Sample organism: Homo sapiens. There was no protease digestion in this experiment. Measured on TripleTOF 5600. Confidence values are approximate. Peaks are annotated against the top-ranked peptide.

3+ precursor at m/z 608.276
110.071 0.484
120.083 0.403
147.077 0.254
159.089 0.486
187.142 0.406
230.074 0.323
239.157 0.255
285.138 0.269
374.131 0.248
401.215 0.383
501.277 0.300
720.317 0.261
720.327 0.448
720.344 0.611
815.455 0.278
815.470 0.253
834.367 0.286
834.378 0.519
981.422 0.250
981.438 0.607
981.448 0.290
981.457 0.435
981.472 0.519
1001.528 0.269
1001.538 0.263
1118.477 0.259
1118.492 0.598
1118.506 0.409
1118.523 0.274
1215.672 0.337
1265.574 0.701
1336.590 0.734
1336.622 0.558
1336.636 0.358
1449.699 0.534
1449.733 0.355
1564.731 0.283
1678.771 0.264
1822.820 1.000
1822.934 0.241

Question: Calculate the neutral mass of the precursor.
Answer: 1821.806 Da = 3 × (m/z − 1.00728).

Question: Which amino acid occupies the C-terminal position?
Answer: Glycine, G.

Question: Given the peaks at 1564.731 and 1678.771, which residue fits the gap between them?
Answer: The residue mass of asparagine (N) is 114.043, which matches the gap of 114.040.

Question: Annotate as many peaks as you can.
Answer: 1822.820 p; 1265.574 y10; 981.438 y8; 1336.622 y11; 1449.699 y12; 834.378 y7; 110.071 imm. H; 720.327 y6; 1118.506 y9; 120.083 imm. F; 1564.731 y13; 1678.771 y14; 374.131 b4

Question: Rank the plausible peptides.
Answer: {"SGNDIAFHFNPRFEDG": "99%"}